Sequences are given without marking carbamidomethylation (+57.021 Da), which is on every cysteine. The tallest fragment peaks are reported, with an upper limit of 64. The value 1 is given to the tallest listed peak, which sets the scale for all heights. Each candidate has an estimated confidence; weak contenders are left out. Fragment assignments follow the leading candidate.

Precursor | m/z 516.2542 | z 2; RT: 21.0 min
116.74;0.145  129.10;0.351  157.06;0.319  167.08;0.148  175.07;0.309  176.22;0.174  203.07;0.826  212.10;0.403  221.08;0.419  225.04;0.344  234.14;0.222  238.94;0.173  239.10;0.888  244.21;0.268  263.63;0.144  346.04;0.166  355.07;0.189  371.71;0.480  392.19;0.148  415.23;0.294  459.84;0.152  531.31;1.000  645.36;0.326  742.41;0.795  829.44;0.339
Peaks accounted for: y2+ 234.14; y5+ 531.31; y6+ 645.36; y7+ 742.41; y7++ 371.71; y8+ 829.44; y8++ 415.23; b2+ 203.07; y1-H2O+ 129.10; a2+ 175.07; internal PN 212.10
Assignment: SDSPNPTVSK, high, 99%
Mods: none
Chemical formula: C42H70N12O18
Mass error: +0.7 ppm
From protein: Rab family GTPase (EHI_153690, A0A8U0WNZ6)
Position in protein: 126-135
Measured neutral mass: 1030.494 Da
Stretches of unproven order: S1-D2, P6-V8, S9-K10

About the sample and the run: Taxonomy: Entamoeba histolytica HM-1:IMSS. The study asks which proteins bind the Rho small GTPase EhRacM, a negative regulator of macropinocytosis in Entamoeba histolytica. HA-tagged EhRacM and an empty HA vector (mock) were expressed in trophozoites, crosslinked, and immunoprecipitated with anti-HA. Three independent co-IP pairs were analysed by shotgun proteomics. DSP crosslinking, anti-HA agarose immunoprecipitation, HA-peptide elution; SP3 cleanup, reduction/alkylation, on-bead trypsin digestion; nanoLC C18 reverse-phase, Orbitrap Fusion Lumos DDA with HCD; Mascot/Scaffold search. Sample conditions: strain: HM-1:IMSS; material: trophozoites; genotype: HA-EhRacM overexpression; treatment: DSP crosslinking; medium: BIS medium; extract: anti-HA co-immunoprecipitation eluate. The proteins underwent trypsin digestion. Mass spectrometer: Orbitrap Fusion Lumos.